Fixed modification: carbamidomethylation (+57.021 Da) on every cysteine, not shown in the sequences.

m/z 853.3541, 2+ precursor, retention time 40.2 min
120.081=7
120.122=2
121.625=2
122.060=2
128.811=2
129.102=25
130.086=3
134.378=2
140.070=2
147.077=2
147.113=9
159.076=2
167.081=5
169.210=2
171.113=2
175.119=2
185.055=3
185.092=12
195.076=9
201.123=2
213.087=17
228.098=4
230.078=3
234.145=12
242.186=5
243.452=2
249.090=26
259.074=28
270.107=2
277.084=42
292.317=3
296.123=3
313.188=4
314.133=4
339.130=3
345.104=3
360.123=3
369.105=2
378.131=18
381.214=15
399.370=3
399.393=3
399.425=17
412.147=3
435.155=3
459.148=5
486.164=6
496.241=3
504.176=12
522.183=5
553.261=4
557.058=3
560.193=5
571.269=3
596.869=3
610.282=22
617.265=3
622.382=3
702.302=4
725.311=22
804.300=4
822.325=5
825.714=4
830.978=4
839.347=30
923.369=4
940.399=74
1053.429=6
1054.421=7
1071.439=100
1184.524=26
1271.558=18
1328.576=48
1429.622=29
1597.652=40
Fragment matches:
- y1, 147.113
- y2, 234.145
- y3, 381.214
- y4, 496.241
- y5, 610.282
- y6, 725.311
- y7, 839.347
- y8, 940.399
- y9, 1071.439
- y10, 1184.524
- y11, 1271.558
- y12, 1328.576
- y13, 1429.622
- b2, 277.084
- b3, 378.131
- b4, 435.155
- b5, 522.183
- y1-H2O, 129.102
- y1-NH3, 130.086
- y7-NH3, 822.325
- y8-NH3, 923.369
- y9-H2O, 1053.429
- y9-NH3, 1054.421
- b2-CH4SO, 213.087
- b2-H2O, 259.074
- b3-CH4SO, 314.133
- b3-H2O, 360.123
- b5-H2O, 504.176
- b6-CH4SO, 571.269
- b6-H2O, 617.265
- a2, 249.090
- TG internal, 159.076
- SI internal, 201.123
- ND internal, 230.078
- DND internal, 345.104
- NDND internal, 459.148
- Imm-F, 120.081
Proposed peptide: M(+15.99)ETGSIMTNDNDFSK [almost certain, 99%]
PTMs: oxidation on M1 | Theoretical neutral mass: 1704.6971 Da | Precursor mass error: -2.0 ppm | Intensity explained: 78%

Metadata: Material from Schistosoma mansoni was analysed. Experimental condition: material: esophageal fragment of adult worm; time: adult, 45 days after mouse infection. Protease for the digest: trypsin. Instrument = Q Exactive HF.